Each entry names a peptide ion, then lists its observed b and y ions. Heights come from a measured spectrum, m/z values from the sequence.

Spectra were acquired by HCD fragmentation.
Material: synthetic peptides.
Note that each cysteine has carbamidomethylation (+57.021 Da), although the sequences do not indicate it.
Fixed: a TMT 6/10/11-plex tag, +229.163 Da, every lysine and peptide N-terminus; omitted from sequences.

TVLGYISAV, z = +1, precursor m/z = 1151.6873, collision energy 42
331.218=100.00 <b1>
430.286=68.99 <b2>
543.370=36.01 <b3>
600.392=58.98 <b4>
763.455=12.00 <b5>
876.539=2.00 <b6>

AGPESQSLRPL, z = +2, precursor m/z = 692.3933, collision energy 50
132.102=1.00 <y1>
229.155=87.01 <y2>
301.207=71.00 <b1>
357.219=6.00 <y6^2+>
358.229=100.00 <b2>
385.256=9.00 <y3>
455.282=6.00 <b3>
498.340=5.00 <y4>
584.324=68.99 <b4>
671.356=27.00 <b5>
799.415=17.00 <b6>
886.447=6.00 <b7>
999.531=4.00 <b8>
1083.579=1.00 <y10>

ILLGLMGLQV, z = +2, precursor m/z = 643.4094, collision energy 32
118.086=2.00 <y1>
246.145=21.00 <y2>
343.254=6.00 <b1>
359.229=2.00 <y3>
416.250=3.00 <y4>
456.338=9.00 <b2>
569.422=14.00 <b3>
626.444=33.01 <b4>
739.528=72.02 <b5>
870.568=28.00 <b6>
927.590=100.00 <b7>
1040.674=22.00 <b8>

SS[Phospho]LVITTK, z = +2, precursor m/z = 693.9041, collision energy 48
317.202=100.00 <b1>
477.323=64.01 <y2>
484.201=10.00 <b2>
578.371=66.99 <y3>
691.455=36.01 <y4>
696.353=5.00 <b4>
790.524=10.00 <y5>

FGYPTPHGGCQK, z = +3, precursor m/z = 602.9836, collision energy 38
376.276=23.00 <y1>
377.239=7.00 <b1>
389.708=2.00 <y5^2+>
434.260=23.00 <b2>
458.237=24.00 <y6^2+>
504.334=12.00 <y2>
506.763=18.99 <y7^2+>
515.271=7.00 <b7^2+>
543.782=5.00 <b8^2+>
572.293=2.00 <b9^2+>
597.323=100.00 <b3>
605.814=3.00 <y9^2+>
664.365=9.00 <y3>
694.376=4.00 <b4>
716.337=2.00 <b11^2+>
721.386=23.00 <y4>
778.408=95.02 <y5>
795.424=54.00 <b5>
915.467=18.01 <y6>
1012.520=9.00 <y7>

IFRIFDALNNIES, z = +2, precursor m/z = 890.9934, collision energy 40
106.050=5.00 <y1>
343.254=16.00 <b1>
490.323=6.00 <b2>
511.305=100.00 <b6^2+>
546.824=33.01 <b7^2+>
603.366=26.00 <b8^2+>
660.387=93.99 <b9^2+>
717.409=70.02 <b10^2+>
773.951=3.00 <b11^2+>
1021.603=37.01 <b6>
1092.640=12.00 <b7>
1205.724=5.00 <b8>
1319.767=9.00 <b9>
1433.810=6.00 <b10>